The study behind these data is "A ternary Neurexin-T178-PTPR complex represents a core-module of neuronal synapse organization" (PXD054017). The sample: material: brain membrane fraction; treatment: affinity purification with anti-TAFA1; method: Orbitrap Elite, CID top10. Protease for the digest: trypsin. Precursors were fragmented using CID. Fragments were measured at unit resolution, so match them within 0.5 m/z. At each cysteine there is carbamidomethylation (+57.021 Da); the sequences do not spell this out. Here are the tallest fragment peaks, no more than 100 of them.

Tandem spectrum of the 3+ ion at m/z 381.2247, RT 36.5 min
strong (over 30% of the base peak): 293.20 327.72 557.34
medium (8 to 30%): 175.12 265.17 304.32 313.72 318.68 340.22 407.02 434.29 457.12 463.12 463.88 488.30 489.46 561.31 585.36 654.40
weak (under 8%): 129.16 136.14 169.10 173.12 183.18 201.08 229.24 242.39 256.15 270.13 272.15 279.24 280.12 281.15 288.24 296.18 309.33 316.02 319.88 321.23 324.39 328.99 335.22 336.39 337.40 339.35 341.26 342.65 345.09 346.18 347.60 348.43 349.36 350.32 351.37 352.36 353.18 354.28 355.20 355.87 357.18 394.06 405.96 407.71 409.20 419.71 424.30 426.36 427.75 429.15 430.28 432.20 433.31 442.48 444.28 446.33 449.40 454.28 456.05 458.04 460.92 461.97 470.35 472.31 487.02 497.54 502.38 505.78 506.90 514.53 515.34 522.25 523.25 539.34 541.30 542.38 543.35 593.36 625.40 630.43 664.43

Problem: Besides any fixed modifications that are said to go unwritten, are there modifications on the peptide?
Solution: Nope.

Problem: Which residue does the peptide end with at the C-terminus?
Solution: Residue: arginine (R).

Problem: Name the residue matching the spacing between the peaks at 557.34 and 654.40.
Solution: Observed difference: 97.06. Matching residue: proline (P). Residue mass: 97.05.

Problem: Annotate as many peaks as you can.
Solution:
175.12,y1 +R
304.32,y2 +E
488.30,y4 +IA
585.36,y5 +P
293.20,y5++
557.34,b5
654.40,b6 +P
327.72,b6++
340.22,b3-NH3
318.68,b6-H2O++

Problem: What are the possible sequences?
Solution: LKDLSPIAER - very strong